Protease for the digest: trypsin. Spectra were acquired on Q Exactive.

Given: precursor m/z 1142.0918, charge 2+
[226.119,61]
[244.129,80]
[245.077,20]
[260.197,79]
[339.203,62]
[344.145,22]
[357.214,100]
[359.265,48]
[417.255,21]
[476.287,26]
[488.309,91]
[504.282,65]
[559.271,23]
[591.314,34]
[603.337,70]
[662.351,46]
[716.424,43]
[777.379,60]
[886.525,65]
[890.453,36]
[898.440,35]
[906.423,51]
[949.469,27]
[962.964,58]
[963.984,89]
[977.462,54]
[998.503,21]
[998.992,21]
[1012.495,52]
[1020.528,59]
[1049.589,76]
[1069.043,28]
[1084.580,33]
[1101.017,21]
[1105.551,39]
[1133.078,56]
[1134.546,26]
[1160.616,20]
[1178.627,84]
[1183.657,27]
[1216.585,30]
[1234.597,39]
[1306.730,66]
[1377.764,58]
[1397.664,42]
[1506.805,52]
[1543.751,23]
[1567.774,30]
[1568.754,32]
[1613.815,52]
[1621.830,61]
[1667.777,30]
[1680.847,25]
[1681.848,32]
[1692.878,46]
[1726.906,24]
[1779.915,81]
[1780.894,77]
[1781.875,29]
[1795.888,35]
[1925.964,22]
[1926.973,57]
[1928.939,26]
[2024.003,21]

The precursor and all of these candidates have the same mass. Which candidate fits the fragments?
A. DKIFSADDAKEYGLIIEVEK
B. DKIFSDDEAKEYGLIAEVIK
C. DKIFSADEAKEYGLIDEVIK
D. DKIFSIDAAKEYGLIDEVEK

DKIFSADEAKEYGLIDEVIK, candidate C. Matched b and y ions by option: 16 for A, 20 for B, 38 for C and 12 for D.

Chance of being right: 0.99
Peaks accounted for: 226.12 -> b2-H2O; 244.13 -> b2; 245.08 -> internal DE; 260.20 -> y2; 339.20 -> b3-H2O; 344.15 -> internal DEV; 357.21 -> b3; 359.27 -> y3; 476.29 -> a4; 488.31 -> y4; 504.28 -> b4; 591.31 -> b5; 603.34 -> y5; 662.35 -> b6; 716.42 -> y6; 777.38 -> b7; 886.53 -> y8; 890.45 -> y16++; 898.44 -> b16++; 906.42 -> b8; 949.47 -> a9; 962.96 -> b17++; 963.98 -> y17++; 977.46 -> b9; 1012.50 -> b18++; 1020.53 -> y18++; 1049.59 -> y9; 1069.04 -> b19++; 1084.58 -> y19++; 1105.55 -> b10; 1133.08 -> parent-H2O++; 1160.62 -> y10-H2O; 1178.63 -> y10; 1216.59 -> b11-H2O; 1234.60 -> b11; 1306.73 -> y11; 1377.76 -> y12; 1397.66 -> b12; 1506.81 -> y13; 1567.77 -> b14; 1621.83 -> y14; 1680.85 -> b15; 1681.85 -> b15 isotope; 1692.88 -> y15; 1779.92 -> y16; 1795.89 -> b16; 1926.97 -> y17; 2024.00 -> b18